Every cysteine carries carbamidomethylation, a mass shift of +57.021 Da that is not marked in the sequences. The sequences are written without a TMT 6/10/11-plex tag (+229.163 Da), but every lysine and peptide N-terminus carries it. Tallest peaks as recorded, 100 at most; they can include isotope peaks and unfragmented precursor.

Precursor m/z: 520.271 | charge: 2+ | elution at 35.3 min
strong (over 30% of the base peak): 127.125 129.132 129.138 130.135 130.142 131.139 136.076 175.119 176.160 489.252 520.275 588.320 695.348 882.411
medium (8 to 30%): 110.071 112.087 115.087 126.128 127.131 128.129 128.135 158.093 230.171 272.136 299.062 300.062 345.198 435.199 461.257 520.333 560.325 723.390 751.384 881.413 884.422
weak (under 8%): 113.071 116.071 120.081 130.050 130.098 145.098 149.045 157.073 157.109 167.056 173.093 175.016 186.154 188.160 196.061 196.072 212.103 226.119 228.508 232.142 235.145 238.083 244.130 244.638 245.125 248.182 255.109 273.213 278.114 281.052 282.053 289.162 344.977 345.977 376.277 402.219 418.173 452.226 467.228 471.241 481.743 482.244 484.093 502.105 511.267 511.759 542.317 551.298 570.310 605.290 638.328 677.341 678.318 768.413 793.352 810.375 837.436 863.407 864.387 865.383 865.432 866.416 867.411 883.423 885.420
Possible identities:
1. DGSVYNR (prob. 0.99)
PTMs: only the fixed ones
Molecular formula: C41[13C]4H71N12[15N]O15
Bonds covered: 6 of 6
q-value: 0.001
Specificity: one end was not made by the enzyme
Residues whose order the peaks leave open: none
Interpreted peaks:
112.087 → imm. R-17
126.128 → tag reporter
127.125 → tag reporter
127.131 → tag reporter
128.129 → tag reporter
128.135 → tag reporter
129.132 → tag reporter
129.138 → tag reporter
130.135 → tag reporter
130.142 → tag reporter
131.139 → tag reporter
136.076 → imm. Y
157.109 → y1-18
158.093 → y1-17
175.119 → y1
226.119 → internal GSV-18
230.171 → tag ion
244.130 → internal GSV
272.136 → y2-17
278.114 → internal YN
289.162 → y2
345.198 → b1
402.219 → b2
435.199 → y3-17
452.226 → y3
461.257 → a3
471.241 → b3-18
489.252 → b3
511.267 → p-18^2
511.759 → p-17^2
520.275 → p^2
551.298 → y4
560.325 → a4
570.310 → b4-18
588.320 → b4
638.328 → y5
677.341 → y6-18
678.318 → y6-17
695.348 → y6
723.390 → a5
751.384 → b5
837.436 → a6
865.432 → b6

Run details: This sample is of Saccharomyces cerevisiae origin. Sample details: strain: BY4743 (diploid); material: isolated nuclei. Cleaved with trypsin. MS/MS acquired on Q Exactive.